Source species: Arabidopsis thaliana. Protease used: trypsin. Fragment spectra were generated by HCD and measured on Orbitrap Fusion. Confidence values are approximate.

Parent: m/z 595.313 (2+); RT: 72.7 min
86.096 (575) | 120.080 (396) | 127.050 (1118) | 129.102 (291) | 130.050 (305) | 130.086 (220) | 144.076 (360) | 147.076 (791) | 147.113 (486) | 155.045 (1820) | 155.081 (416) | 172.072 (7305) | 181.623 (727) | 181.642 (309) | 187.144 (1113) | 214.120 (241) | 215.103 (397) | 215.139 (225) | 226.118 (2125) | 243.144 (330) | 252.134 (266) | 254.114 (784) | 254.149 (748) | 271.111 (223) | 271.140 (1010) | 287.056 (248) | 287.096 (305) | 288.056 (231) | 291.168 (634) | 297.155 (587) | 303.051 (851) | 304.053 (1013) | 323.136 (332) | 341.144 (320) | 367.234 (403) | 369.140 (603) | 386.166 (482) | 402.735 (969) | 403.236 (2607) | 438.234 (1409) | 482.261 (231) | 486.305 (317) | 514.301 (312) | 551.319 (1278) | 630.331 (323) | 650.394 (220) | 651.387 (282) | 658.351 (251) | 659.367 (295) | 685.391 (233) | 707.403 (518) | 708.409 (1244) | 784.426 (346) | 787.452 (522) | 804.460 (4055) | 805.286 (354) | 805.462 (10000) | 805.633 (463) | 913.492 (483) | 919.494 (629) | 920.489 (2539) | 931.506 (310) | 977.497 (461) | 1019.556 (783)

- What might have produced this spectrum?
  {"GNVDPGVLFGSK": "99%"}

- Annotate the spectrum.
  86.096 is immonium L/I | 120.080 is immonium F | 129.102 is y1-H2O | 130.086 is y1-NH3 | 144.076 is a2 | 147.113 is y1 | 155.045 is b2-NH3 | 155.081 is int. PG | 172.072 is b2 | 214.120 is int. NV | 215.103 is int. VD | 243.144 is a3 | 254.114 is b3-NH3 | 254.149 is int. PGV | 271.140 is b3 | 291.168 is y3 | 367.234 is int. PGVL | 369.140 is b4-NH3 | 386.166 is b4 | 402.735 is y8^2 | 438.234 is y4 | 514.301 is int. PGVLF | 551.319 is y5 | 650.394 is y6 | 707.403 is y7 | 804.460 is y8 | 919.494 is y9